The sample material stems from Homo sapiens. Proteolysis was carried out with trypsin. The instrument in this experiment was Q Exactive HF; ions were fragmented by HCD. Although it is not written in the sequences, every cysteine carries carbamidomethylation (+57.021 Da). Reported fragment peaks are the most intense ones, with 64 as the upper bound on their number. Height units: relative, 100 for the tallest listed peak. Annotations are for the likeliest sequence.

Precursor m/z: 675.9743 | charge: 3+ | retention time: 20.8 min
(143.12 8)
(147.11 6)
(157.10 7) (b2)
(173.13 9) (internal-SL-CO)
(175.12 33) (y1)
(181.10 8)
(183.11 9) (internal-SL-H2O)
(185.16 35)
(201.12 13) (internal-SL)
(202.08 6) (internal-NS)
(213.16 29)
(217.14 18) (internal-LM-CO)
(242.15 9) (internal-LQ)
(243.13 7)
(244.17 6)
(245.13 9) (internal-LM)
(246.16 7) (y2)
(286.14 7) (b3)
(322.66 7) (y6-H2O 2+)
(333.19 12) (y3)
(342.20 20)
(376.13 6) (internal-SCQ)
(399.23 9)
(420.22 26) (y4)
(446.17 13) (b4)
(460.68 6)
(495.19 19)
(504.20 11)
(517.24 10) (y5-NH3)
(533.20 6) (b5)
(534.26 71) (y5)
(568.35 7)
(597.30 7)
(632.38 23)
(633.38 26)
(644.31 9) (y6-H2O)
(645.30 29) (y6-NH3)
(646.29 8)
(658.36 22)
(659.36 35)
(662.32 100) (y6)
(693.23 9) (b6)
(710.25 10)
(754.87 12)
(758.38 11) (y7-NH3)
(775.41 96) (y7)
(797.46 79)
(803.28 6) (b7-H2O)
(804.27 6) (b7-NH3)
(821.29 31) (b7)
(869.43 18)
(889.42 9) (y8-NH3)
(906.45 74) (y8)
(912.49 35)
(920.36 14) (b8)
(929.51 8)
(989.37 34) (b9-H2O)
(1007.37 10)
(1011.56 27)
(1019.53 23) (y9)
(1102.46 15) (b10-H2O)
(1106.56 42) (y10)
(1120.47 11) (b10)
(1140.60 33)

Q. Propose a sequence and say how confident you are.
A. VGECSCQVSLMLQNSSAR (almost certain)

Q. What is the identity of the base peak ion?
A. The peak at m/z 662.32 comes from y6, that is, the last 6 residues (QNSSAR), charge 1+.

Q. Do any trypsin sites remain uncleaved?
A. It has none.

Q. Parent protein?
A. Myosin light chain kinase, smooth muscle (MYLK, Q15746), residues 800 to 817.